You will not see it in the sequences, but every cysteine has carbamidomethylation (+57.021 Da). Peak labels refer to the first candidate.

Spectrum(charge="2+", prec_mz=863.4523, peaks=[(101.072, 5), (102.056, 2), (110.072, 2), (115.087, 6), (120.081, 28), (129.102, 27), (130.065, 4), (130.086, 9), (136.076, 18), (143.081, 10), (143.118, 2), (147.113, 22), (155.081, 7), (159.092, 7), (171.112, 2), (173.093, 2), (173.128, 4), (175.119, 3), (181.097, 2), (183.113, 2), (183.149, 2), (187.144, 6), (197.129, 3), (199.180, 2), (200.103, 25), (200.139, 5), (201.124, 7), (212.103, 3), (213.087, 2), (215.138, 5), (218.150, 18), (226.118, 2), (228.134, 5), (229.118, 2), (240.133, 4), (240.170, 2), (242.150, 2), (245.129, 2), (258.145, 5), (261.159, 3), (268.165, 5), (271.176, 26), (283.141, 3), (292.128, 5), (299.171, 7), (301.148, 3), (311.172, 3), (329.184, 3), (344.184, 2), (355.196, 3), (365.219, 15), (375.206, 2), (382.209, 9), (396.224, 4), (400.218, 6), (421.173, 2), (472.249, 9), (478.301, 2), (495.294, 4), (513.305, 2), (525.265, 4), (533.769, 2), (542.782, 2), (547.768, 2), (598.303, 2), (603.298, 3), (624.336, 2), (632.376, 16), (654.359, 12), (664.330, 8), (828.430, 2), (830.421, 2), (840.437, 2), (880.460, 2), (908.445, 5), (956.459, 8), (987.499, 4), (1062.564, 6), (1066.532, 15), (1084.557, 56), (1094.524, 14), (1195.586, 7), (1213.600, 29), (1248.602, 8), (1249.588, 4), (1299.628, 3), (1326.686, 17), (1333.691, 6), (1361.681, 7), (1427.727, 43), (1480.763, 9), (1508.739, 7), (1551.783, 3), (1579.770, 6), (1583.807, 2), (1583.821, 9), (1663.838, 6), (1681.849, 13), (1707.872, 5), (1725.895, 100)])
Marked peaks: y1 +K 147.113, y2 +A 218.150, y3 +F 365.219, y4 +L 478.301, y6 +PG 632.376, y9 +PFW 1062.564, y10 +E[+21.9819] 1213.600, y11 +I 1326.686, y12 +T 1427.727, y14 +GV 1583.821, b2 +AA 143.081, b3 +G 200.103, b4 +V 299.171, b5 +T 400.218, b6 +I 513.305, b7 +E[+21.9819] 664.330, b9 +PF 908.445, b10 +W 1094.524, b12 +PG 1248.602, b13 +L 1361.681, b14 +F 1508.739, b15 +A 1579.770, y1-H2O 129.102, y1-NH3 130.086, y2-H2O 200.139, y2-NH3 201.124, y10-H2O 1195.586, y10-H2O++ 598.303, b5-H2O 382.209, b6-H2O 495.294, a2 115.087, a4 271.176, a10 1066.532, a13 1333.691, a14 1480.763, precursor 1725.895, int. GL-CO 143.118, int. PG 155.081, int. GL 171.112, int. TI-CO 187.144, int. TI-H2O 197.129, int. TI 215.138, int. AGV 228.134, int. GVT-H2O 240.133, int. PF 245.129, int. GVT 258.145, int. LF 261.159, int. PGL 268.165, int. AGVT 329.184, F immonium 120.081, W immonium 159.092
Possible sequences:
1) AAGVTIEPFWPGLFAK + a sodium ion in place of a proton (+21.982 Da) (site open) [very likely]
Neutral mass: 1724.890 Da

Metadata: The sample under study is from Danio rerio. Proteins were proteolysed with trypsin. Instrument for these spectra: Q Exactive. These are deconvoluted peaks, so an ion of higher charge, the precursor included, can appear at its 1+ m/z.